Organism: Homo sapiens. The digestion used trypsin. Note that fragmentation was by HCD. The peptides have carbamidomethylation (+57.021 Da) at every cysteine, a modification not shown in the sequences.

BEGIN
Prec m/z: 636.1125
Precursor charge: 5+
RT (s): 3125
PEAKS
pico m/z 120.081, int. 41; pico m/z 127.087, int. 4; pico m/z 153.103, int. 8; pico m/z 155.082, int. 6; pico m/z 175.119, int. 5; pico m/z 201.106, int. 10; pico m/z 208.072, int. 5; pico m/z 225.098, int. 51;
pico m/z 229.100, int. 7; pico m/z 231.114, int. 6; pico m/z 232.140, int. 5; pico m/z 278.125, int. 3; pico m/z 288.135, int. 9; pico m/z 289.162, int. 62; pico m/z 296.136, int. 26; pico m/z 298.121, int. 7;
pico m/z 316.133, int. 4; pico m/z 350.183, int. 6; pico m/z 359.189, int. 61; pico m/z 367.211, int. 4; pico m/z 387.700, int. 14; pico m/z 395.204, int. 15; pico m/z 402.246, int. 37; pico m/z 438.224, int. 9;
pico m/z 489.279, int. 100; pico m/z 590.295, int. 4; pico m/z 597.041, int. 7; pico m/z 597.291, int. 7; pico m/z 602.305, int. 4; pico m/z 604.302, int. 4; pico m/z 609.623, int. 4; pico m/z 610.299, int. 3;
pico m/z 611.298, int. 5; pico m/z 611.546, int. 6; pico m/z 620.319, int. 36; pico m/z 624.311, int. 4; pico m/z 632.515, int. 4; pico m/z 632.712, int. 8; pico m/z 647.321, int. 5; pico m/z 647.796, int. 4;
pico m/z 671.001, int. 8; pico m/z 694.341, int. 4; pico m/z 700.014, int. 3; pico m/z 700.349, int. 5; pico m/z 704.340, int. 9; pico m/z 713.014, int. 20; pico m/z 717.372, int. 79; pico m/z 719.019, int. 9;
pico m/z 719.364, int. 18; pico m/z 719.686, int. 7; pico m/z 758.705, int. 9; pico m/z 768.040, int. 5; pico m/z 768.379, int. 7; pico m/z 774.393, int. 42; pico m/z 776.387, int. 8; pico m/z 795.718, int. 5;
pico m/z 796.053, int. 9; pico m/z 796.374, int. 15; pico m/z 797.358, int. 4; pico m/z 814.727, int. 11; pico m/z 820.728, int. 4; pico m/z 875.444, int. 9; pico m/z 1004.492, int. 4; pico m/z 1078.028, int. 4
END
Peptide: SHAVGTAGDM[Oxidation]HTLLPGHGALASGFTGPMSLGGR, 99%
Theoretical neutral mass: 3175.5291 Da
Error: -0.9 ppm
Matched intensity: 81%
Cleavages seen: 20 of 32
Protein: Transcription factor E2-alpha (TCF3, P15923)
Protein positions: 406-438
Organism: Homo sapiens
Ions assigned:
y1 175.119
y2 232.140
y3 289.162
y4 402.246
y5 489.279
y6 620.319
y7 717.372
y7++ 359.189
y8 774.393
y8++ 387.700
y9 875.444
y9++ 438.224
b2 225.098
b3 296.136
b4 395.204
b7 624.311
b13++ 647.796
b14++ 704.340
b19+++ 609.623
b20+++ 647.321
b21+++ 671.001
b22+++ 700.014
b23++ 1078.028
b23+++ 719.019
b24+++ 768.040
b26+++ 820.728
y6-H2O 602.305
y7-NH3 700.349
y7-H2O++ 350.183
y10-H2O 1004.492
y13-H2O++ 610.299
b3-H2O 278.125
a4 367.211
prec-H2O^5 632.515
prec-NH3^5 632.712
int(PG-CO) 127.087
int(PG) 155.082
int(PM-CO) 201.106
int(PM) 229.100
int(PMS-H2O) 298.121
int(PMS) 316.133
F immonium 120.081
b24+++ iso1 768.379